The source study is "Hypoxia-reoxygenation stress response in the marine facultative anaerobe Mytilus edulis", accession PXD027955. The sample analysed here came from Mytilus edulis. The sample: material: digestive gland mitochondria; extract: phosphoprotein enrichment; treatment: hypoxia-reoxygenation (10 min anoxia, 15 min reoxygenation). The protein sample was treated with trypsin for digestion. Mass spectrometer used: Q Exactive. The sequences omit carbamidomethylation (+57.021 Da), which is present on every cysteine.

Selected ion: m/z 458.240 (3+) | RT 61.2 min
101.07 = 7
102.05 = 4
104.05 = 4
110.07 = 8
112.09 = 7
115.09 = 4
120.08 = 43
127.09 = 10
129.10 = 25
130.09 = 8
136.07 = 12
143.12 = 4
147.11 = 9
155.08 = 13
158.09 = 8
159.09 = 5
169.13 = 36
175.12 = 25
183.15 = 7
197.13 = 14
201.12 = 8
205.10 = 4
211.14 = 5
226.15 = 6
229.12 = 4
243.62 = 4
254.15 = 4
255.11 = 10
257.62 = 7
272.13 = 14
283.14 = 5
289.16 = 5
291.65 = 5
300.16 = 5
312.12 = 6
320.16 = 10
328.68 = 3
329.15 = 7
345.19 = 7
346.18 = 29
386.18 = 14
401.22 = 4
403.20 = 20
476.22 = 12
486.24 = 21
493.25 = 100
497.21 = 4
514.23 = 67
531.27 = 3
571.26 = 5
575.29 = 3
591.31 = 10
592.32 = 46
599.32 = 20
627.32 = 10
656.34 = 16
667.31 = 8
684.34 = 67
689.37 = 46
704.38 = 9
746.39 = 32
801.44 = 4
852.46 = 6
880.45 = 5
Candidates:
1. DRNQLGPVFGNR (confidence 99%)
Modifications: none | Chemical formula: C58H93N21O18 | Theoretical neutral mass: 1371.7007 Da | Explained intensity: 78% | Backbone bonds with an ion: 10 of 11 | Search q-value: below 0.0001 | Source protein: LMAN2 (MEDL_34638, A0A8S3SWR3) | Protein positions: 119-130 | Observed mass: 1371.698 Da
Labelled peaks: 101.07 -> imm. Q | 112.09 -> imm. R-NH3 | 120.08 -> imm. F | 127.09 -> int GP-CO | 155.08 -> int GP | 158.09 -> y1-NH3 | 169.13 -> int PV-CO | 175.12 -> y1 | 197.13 -> int PV | 205.10 -> int FG | 254.15 -> int GPV | 255.11 -> b2-NH3 | 257.62 -> b4²⁺ | 272.13 -> b2 | 289.16 -> y2 | 329.15 -> y3-NH3 | 345.19 -> y6²⁺ | 346.18 -> y3 | 386.18 -> b3 | 476.22 -> y4-NH3 | 486.24 -> a4 | 493.25 -> y4 | 497.21 -> b4-NH3 | 514.23 -> b4 | 575.29 -> y5-NH3 | 592.32 -> y5 | 599.32 -> a5 | 627.32 -> b5 | 656.34 -> a6 | 667.31 -> b6-NH3 | 684.34 -> b6 | 689.37 -> y6 | 746.39 -> y7 | 852.46 -> a8 | 880.45 -> b8